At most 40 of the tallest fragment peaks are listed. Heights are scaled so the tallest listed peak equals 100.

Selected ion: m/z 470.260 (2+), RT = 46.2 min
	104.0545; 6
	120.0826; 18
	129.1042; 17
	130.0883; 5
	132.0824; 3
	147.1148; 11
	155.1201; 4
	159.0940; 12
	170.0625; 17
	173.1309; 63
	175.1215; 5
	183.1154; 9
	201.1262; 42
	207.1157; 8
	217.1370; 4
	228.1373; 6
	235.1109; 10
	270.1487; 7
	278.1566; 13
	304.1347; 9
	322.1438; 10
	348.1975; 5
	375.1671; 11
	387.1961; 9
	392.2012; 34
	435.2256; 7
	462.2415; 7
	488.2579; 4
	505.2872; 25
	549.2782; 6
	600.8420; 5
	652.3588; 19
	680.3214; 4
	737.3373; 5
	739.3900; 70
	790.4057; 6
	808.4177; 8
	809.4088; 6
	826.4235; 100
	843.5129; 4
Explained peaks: y1 +K (147.11) | y2 +M (278.16) | y3 +N (392.20) | y4 +L (505.29) | y5 +F (652.36) | y6 +S (739.39) | y7 +S (826.42) | b2 +IS (201.13) | b4 +SF (435.23) | y1-H2O (129.10) | y1-NH3 (130.09) | y4-NH3 (488.26) | y7-H2O (808.42) | b2-H2O (183.12) | b3-H2O (270.15) | a2 (173.13) | internal-SF-CO (207.12) | internal-LN (228.14) | internal-SF (235.11) | internal-SSF-H2O (304.13) | internal-SSF (322.14) | internal-SFL (348.20) | internal-SFLN (462.24) | immonium M (104.05) | immonium F (120.08)
Top candidate: ISSFLNMK [0.99]
Precursor neutral mass: 938.505 Da

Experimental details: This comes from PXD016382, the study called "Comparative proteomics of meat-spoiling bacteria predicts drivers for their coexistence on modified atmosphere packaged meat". The peptides result from digestion with trypsin. Acquisition details: instrument Q Exactive HF-X, fragmentation HCD.